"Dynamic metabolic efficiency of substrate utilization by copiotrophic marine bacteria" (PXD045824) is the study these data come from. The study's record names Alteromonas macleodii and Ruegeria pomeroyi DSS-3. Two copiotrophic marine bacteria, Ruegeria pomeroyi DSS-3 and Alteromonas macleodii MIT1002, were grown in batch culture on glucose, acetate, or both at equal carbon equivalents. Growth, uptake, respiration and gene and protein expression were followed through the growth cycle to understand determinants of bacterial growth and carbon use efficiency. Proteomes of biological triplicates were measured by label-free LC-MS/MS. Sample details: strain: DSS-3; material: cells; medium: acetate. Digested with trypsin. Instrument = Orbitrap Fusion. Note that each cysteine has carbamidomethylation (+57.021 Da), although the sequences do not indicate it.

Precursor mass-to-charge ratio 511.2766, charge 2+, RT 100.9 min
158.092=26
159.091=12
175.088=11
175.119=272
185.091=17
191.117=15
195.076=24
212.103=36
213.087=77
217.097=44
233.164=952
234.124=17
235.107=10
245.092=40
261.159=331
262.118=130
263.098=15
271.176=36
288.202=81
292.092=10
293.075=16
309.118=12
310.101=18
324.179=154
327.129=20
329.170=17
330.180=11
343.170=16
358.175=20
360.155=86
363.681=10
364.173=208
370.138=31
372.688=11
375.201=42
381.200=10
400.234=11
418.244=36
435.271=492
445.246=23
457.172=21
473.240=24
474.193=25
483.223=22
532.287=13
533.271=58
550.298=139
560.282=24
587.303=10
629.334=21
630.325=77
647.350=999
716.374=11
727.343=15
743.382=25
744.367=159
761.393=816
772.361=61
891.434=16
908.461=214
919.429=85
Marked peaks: y1-NH3+ = 158.092; y1+ = 175.119; int PD-CO = 185.091; int NP = 212.103; int PD = 213.087; a2+ = 233.164; int FN-CO = 234.124; b2+ = 261.159; int FN = 262.118; y2-NH3+ = 271.176; y2+ = 288.202; y5++ = 324.179; int NPD = 327.129; b3-NH3+ = 358.175; int PDF = 360.155; y6-NH3++ = 372.688; b3+ = 375.201; y6++ = 381.200; y3-NH3+ = 418.244; y3+ = 435.271; int PDFL = 473.240; y4-H2O+ = 532.287; y4-NH3+ = 533.271; y4+ = 550.298; y5-H2O+ = 629.334; y5-NH3+ = 630.325; y5+ = 647.350; y6-H2O+ = 743.382; y6-NH3+ = 744.367; y6+ = 761.393; y7-NH3+ = 891.434; y7+ = 908.461
Candidate sequences:
1. LFNPDFLR: 0.99
PTMs: none | Elemental formula: C49H72N12O12 | Precursor mass error: -0.6 ppm | Bonds covered: 7 of 7 | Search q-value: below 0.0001 | Protein match: Pyridoxal-phosphate dependent enzyme (SPO1921, Q5LS49) | Taxon: Ruegeria pomeroyi | Residues whose order the peaks leave open: none